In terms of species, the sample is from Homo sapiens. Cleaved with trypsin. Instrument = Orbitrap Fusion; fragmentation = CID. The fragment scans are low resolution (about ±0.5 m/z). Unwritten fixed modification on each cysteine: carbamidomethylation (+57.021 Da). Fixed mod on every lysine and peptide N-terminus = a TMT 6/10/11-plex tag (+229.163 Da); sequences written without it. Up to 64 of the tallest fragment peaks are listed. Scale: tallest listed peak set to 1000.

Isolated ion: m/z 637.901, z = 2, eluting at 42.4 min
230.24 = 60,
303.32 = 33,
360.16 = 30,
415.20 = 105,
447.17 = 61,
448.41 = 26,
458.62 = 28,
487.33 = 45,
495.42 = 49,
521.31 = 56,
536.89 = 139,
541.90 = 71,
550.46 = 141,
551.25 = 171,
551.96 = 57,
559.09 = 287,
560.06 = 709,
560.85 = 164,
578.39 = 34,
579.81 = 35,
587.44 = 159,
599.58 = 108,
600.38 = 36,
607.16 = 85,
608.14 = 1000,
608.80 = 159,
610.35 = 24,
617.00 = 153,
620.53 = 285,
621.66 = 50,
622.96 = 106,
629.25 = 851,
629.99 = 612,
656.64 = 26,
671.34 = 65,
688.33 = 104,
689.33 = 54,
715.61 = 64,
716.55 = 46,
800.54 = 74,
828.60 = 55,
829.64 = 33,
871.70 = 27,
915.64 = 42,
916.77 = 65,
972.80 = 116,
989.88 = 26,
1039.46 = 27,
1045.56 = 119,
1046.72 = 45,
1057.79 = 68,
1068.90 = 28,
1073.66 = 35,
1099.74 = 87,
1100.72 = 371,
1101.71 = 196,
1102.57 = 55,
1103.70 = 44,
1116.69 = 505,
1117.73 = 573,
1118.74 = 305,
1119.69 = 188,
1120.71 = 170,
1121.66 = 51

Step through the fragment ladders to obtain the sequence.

A neutral mass of 1273.787 Da follows from the precursor at m/z 637.901 with charge 2+.

Stepping through the y ions from the C-terminus, beginning from water plus a proton (19.018):
y2 303.32: +284.30 = possibly F + H, or H + M(+15.99), or Q + R
y3 360.16: +56.84 = G
y4 447.17: +87.01 = S
y5 560.06: +112.89 = L/I
y6 688.33: +128.27 = Q
Between the last y ion and the whole peptide (MH+): 586.46 = K(+229.16) with the terminal +229.16

b ions, from the N-terminus, starting at a proton (1.007):
b1 587.44: +586.43 = K(+229.16) with the terminal +229.16
b2 715.61: +128.17 = Q
b3 828.60: +112.99 = L/I
b4 915.64: +87.04 = S
b5 972.80: +57.16 = G
b6 1100.72: +127.92 = Q
Spacing between the final b ion and MH+ minus water: 156.06 = R

Result: KQLSGQR, 1273.787 Da (calculated). The steps do not tell L from I, so the letters chosen there are not shown by the ladders.

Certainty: high, 99%
Interpreted peaks: y2 at 303.32; y3 at 360.16; y4 at 447.17; y5 at 560.06; y6 at 688.33; b1 at 587.44; b2 at 715.61; b3 at 828.60; b4 at 915.64; b5 at 972.80; b6 at 1100.72; y6-NH3 at 671.34; a3 at 800.54; precursor-H2O++ at 629.25; y6 M+1 at 689.33; b3 M+1 at 829.64; b6 M+1 at 1101.71